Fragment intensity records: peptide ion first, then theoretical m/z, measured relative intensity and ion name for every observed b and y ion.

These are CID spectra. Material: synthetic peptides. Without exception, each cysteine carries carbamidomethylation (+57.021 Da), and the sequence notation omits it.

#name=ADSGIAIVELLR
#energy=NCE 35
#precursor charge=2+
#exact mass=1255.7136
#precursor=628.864
MZ, Intensity, assignment
175.119, 1, y1
187.071, 1, b2
274.103, 1, b3
288.203, 14, y2
331.125, 2, b4
401.287, 20, y3
407.263, 1, y7²⁺
444.209, 32, b5
463.805, 1, y8²⁺
492.316, 1, y9²⁺
515.246, 20, b6
530.330, 32, y4
535.832, 11, y10²⁺
593.346, 1, y11²⁺
629.398, 1, y5
727.398, 17, b8
742.482, 45, y6
813.519, 100, y7
856.441, 9, b9
926.603, 5, y8
969.525, 15, b10
983.625, 5, y9
1070.657, 3, y10
1082.609, 11, b11
1185.684, 1, y11

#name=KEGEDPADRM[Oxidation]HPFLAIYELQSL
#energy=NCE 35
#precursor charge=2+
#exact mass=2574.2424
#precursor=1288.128
MZ, Intensity, assignment
444.209, 3, b4
460.277, 2, y4
559.236, 100, b5
589.319, 2, y5
641.778, 1, b11²⁺
656.289, 2, b6
690.304, 1, b12²⁺
715.888, 1, y12²⁺
727.326, 5, b7
752.383, 9, y6
763.838, 1, b13²⁺
789.405, 3, y13²⁺
820.380, 4, b14²⁺
842.353, 68, b8
855.899, 8, b15²⁺
865.467, 7, y7
867.456, 7, y14²⁺
912.441, 16, b16²⁺
936.504, 3, y8
960.488, 2, y16²⁺
993.973, 22, b17²⁺
998.454, 7, b9
1009.014, 60, y17²⁺
1049.588, 15, y9
1058.494, 36, b18²⁺
1066.528, 8, y18²⁺
1115.036, 51, b19²⁺
1131.049, 4, y19²⁺
1145.489, 9, b10
1159.560, 51, y20²⁺
1179.065, 79, b20²⁺
1196.656, 3, y10
1222.581, 35, b21²⁺
1293.709, 13, y11
1379.601, 2, b12
1430.768, 8, y12
1526.669, 8, b13
1577.803, 3, y13
1639.753, 17, b14
1710.790, 14, b15
1733.904, 67, y14
1823.875, 20, b16
1848.931, 3, y15
1919.968, 1, y16
1986.938, 4, b17

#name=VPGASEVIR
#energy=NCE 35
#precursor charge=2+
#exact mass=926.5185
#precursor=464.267
MZ, Intensity, assignment
175.119, 1, y1
197.128, 3, b2
254.150, 1, b3
288.203, 1, y2
302.177, 1, y5²⁺
325.187, 2, b4
337.695, 1, y6²⁺
366.206, 1, y7²⁺
387.271, 1, y3
412.219, 1, b5
414.732, 100, y8²⁺
516.314, 1, y4
541.262, 1, b6
603.346, 6, y5
640.330, 1, b7
674.383, 2, y6
731.405, 16, y7
753.414, 1, b8
828.457, 3, y8